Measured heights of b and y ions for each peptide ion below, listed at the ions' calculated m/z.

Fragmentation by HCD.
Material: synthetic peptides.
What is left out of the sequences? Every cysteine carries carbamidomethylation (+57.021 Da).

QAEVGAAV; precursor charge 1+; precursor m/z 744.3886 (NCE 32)
#1 118.086: 2 <y1>
#2 189.123: 13 <y2>
#3 200.103: 60 <b2>
#4 260.160: 3 <y3>
#5 317.182: 6 <y4>
#6 329.146: 100 <b3>
#7 416.250: 11 <y5>
#8 428.214: 29 <b4>
#9 485.235: 9 <b5>
#10 545.293: 2 <y6>
#11 556.273: 16 <b6>
#12 627.310: 10 <b7>

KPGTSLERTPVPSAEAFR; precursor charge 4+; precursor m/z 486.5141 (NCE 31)
#1 175.119: 13 <y1>
#2 226.155: 4 <b2>
#3 292.674: 1 <b6++>
#4 297.156: 1 <y5++>
#5 322.187: 10 <y2>
#6 324.182: 2 <b9+++>
#7 389.198: 30 <y7++>
#8 393.224: 32 <y3>
#9 435.246: 4 <b8++>
#10 471.256: 7 <b5>
#11 485.769: 41 <b9++>
#12 487.259: 16 <y9++>
#13 522.267: 31 <y4>
#14 534.296: 11 <b10++>
#15 583.830: 100 <b11++>
#16 584.340: 65 <b6>
#17 593.304: 32 <y5>
#18 632.356: 3 <b12++>
#19 675.872: 13 <b13++>
#20 680.336: 41 <y6>
#21 711.391: 7 <b14++>
#22 775.912: 3 <b15++>
#23 777.389: 22 <y7>

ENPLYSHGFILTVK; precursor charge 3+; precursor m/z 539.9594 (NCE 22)
#1 147.113: 1 <y1>
#2 244.093: 14 <b2>
#3 457.777: 4 <y8++>
#4 460.313: 1 <y4>
#5 501.293: 20 <y9++>
#6 573.397: 1 <y5>
#7 582.824: 50 <y10++>
#8 639.366: 10 <y11++>
#9 687.893: 100 <y12++>
#10 777.487: 3 <y7>

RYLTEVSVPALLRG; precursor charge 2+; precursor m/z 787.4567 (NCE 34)
#1 345.224: 17 <y3>
#2 433.256: 18 <b3>
#3 626.398: 52 <y6>
#4 663.346: 45 <b5>
#5 725.467: 28 <y7>
#6 749.941: 61 <b13++>
#7 762.414: 21 <b6>
#8 812.499: 42 <y8>
#9 849.446: 34 <b7>
#10 911.567: 58 <y9>
#11 948.515: 100 <b8>
#12 1040.610: 28 <y10>
#13 1116.605: 67 <b10>
#14 1141.658: 35 <y11>
#15 1229.689: 41 <b11>
#16 1254.742: 54 <y12>
#17 1417.805: 59 <y13>

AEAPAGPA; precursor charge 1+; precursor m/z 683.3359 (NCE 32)
#1 187.108: 29 <y2>
#2 201.087: 10 <b2>
#3 244.129: 37 <y3>
#4 272.124: 10 <b3>
#5 315.166: 7 <y4>
#6 369.177: 7 <b4>
#7 412.219: 100 <y5>
#8 440.214: 5 <b5>
#9 483.256: 26 <y6>
#10 497.235: 17 <b6>
#11 594.288: 1 <b7>

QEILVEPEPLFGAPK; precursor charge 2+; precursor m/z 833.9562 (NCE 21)
#1 244.166: 11 <y2>
#2 258.108: 23 <b2>
#3 315.203: 1 <y3>
#4 371.193: 37 <b3>
#5 372.224: 4 <y4>
#6 478.266: 2 <y9++>
#7 484.277: 30 <b4>
#8 519.293: 3 <y5>
#9 583.345: 37 <b5>
#10 592.322: 2 <y11++>
#11 648.864: 3 <y12++>
#12 705.406: 6 <y13++>
#13 712.388: 36 <b6>
#14 729.429: 8 <y7>
#15 858.472: 2 <y8>
#16 938.483: 2 <b8>
#17 955.525: 100 <y9>
#18 1084.567: 82 <y10>
#19 1183.636: 37 <y11>
#20 1296.720: 26 <y12>
#21 1409.804: 9 <y13>
#22 1423.747: 4 <b13>

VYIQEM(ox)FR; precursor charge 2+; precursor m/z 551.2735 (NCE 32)
#1 175.119: 9 <y1>
#2 263.139: 97 <b2>
#3 322.187: 6 <y2>
#4 363.666: 11 <y5++>
#5 420.208: 9 <y6++>
#6 469.223: 11 <y3>
#7 598.265: 35 <y4>
#8 726.324: 100 <y5>
#9 839.408: 94 <y6>
#10 1002.471: 23 <y7>

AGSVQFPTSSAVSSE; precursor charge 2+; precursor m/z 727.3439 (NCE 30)
#1 129.066: 7 <b2>
#2 148.060: 86 <y1>
#3 216.098: 10 <b3>
#4 235.092: 100 <y2>
#5 315.166: 20 <b4>
#6 322.124: 54 <y3>
#7 421.193: 10 <y4>
#8 443.225: 23 <b5>
#9 492.230: 5 <y5>
#10 579.262: 3 <y6>
#11 590.293: 43 <b6>
#12 666.294: 5 <y7>
#13 687.346: 3 <b7>
#14 767.342: 3 <y8>
#15 788.394: 5 <b8>
#16 864.395: 56 <y9>
#17 875.426: 5 <b9>
#18 962.458: 5 <b10>
#19 1011.463: 14 <y10>
#20 1033.495: 19 <b11>
#21 1132.563: 10 <b12>
#22 1219.595: 2 <b13>

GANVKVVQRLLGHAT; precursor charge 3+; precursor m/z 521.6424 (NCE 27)
#1 120.066: 8 <y1>
#2 129.066: 9 <b2>
#3 191.103: 23 <y2>
#4 243.109: 25 <b3>
#5 328.162: 4 <y3>
#6 342.177: 11 <b4>
#7 385.183: 7 <y4>
#8 448.259: 3 <y8++>
#9 476.788: 3 <b9++>
#10 497.793: 7 <y9++>
#11 547.327: 23 <y10++>
#12 569.341: 4 <b6>
#13 589.872: 7 <b11++>
#14 611.375: 71 <y11++>
#15 618.383: 39 <b12++>
#16 660.909: 17 <y12++>
#17 686.912: 100 <b13++>
#18 717.931: 19 <y13++>
#19 722.431: 8 <b14++>
#20 994.579: 1 <y9>
#21 1235.758: 3 <b12>